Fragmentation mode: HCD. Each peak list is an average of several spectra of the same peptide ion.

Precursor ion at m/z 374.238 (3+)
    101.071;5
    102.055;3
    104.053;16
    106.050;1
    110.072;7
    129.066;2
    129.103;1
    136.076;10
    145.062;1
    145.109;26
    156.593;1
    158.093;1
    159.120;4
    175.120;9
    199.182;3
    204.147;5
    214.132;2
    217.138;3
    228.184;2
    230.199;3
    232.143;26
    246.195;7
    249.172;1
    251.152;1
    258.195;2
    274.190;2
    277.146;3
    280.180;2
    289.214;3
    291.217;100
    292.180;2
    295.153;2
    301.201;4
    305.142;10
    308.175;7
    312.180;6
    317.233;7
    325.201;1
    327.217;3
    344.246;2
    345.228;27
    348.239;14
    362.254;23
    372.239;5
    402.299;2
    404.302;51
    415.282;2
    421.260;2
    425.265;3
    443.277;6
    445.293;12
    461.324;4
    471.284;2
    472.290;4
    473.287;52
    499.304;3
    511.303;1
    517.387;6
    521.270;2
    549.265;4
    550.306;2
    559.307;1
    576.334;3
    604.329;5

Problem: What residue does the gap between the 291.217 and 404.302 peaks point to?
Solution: Subtraction gives 113.085, which matches the residue mass of leucine or isoleucine (L/I) (113.084).

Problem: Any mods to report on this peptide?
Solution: Yes, this peptide has an iTRAQ 4-plex tag on the N-terminus and an iTRAQ 4-plex tag on K7.

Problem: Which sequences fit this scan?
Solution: [iTRAQ4plex]-SIQMLIK[iTRAQ4plex] 0.99

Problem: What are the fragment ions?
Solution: y1 at 291.217, b3 at 473.287, y2 at 404.302, b2 at 345.228, cleaved tag at 145.109, b1 at 232.143, imm(M) at 104.053, y6(2+) at 445.293, a2 at 317.233, y3 at 517.387, a1 at 204.147, b4 at 604.329, imm(Q) at 101.071, b2-18 at 327.217, a4 at 576.334, y1-17 at 274.190

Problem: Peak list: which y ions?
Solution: y1, y2, y3 and y6.

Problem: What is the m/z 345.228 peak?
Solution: mz=345.228; ion=b2; description=the first 2 residues (SI), charge 1+

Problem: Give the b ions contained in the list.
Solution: b1, b2, b3 and b4.